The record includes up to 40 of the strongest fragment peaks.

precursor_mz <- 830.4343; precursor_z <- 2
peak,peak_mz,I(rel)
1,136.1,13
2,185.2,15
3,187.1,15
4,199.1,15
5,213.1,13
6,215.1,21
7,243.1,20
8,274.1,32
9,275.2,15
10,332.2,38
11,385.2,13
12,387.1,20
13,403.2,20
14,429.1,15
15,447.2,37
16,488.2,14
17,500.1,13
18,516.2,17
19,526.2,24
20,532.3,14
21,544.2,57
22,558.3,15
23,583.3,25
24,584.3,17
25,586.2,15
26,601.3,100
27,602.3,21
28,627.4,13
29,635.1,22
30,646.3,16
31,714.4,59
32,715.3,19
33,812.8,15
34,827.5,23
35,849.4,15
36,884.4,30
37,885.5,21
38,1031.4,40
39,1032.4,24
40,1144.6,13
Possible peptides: {"IESGEIFGLLGPN[Deamidated]GAGK": "confident, 98%"}
Calculated monoisotopic mass: 1658.8516 Da; Precursor error: +1.5 ppm; Intensity explained: 71%; Bond coverage: 12 of 16; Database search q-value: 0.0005; Source protein: Daunorubicin resistance ABC transporter ATPase subunit (Tery_4160, Q10X58); Order not shown by the fragments: I1-E2, S3-G4, A15-K17
Fragment matches:
ion	m/z
y7	601.3
y8	714.4
y6	544.2
y11	1031.4
y4	332.2
y5	447.2
y10	884.4
y7-H2O	583.3
y11 13C	1032.4
y6-H2O	526.2
y9	827.5
a2	215.1
y7 13C	602.3
y10 13C	885.5
b2	243.1
b4	387.1
y8 13C	715.3
b5	516.2
y3	275.2
y5-H2O	429.1
y2-NH3	187.1
a5	488.2
y12	1144.6

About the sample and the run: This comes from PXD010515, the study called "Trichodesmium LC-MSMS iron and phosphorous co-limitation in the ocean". Source species: Trichodesmium erythraeum IMS101. Sample details: strain: IMS101. Proteins were subjected to digestion with trypsin. Instrument used: Orbitrap Fusion. Low-resolution MS/MS; allow 0.5 m/z on fragment masses.